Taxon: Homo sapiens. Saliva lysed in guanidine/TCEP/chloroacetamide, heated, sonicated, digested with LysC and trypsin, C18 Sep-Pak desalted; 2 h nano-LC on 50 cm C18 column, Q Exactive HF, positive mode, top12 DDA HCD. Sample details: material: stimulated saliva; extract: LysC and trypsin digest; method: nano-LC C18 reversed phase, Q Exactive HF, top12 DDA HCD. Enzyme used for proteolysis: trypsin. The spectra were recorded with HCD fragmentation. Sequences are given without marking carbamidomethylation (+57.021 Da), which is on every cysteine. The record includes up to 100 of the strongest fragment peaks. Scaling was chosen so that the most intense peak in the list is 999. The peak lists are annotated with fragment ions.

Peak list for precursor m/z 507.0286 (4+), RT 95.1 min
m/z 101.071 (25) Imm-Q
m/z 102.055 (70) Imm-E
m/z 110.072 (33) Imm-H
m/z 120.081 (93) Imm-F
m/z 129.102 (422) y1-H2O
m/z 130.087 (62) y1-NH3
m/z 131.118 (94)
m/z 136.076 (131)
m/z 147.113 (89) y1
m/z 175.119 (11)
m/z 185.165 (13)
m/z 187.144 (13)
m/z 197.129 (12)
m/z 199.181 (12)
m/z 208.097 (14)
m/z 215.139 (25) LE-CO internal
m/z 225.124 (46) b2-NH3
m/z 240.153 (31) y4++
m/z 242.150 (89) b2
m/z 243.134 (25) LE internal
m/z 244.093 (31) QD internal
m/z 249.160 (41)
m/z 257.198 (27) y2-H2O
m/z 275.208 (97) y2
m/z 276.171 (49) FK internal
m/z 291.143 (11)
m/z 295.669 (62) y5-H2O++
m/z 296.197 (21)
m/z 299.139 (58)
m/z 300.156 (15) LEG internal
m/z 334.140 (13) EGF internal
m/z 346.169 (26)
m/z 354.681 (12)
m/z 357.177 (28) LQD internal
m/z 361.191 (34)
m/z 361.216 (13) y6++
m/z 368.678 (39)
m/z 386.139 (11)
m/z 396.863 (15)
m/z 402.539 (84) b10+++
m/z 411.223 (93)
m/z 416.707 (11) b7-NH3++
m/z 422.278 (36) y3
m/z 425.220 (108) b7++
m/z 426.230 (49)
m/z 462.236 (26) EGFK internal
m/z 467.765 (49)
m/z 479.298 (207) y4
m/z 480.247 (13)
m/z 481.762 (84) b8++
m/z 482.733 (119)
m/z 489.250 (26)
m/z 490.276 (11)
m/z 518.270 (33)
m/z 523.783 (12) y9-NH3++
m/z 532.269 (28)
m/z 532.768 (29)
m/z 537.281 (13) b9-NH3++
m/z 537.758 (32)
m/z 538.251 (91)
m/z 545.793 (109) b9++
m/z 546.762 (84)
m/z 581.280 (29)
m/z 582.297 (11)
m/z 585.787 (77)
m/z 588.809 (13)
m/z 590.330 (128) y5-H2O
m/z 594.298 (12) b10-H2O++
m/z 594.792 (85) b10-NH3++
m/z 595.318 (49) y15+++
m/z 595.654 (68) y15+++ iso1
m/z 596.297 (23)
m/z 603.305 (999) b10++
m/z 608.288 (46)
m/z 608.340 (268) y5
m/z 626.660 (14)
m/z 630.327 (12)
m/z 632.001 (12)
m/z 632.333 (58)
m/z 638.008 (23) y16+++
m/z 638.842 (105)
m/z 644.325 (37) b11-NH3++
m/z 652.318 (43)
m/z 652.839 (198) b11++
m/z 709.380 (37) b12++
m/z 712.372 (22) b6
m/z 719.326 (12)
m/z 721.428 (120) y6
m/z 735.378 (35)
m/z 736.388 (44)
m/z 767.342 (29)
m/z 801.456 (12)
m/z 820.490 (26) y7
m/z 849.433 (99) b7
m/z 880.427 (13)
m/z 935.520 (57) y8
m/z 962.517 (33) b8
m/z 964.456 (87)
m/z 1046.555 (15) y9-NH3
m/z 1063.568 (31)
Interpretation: LQAERNHLQDVLEGFKK
Conf.: 0.99
Precursor mass error: +2.5 ppm; Matched intensity: 69%; Backbone bonds with an ion: 13 of 16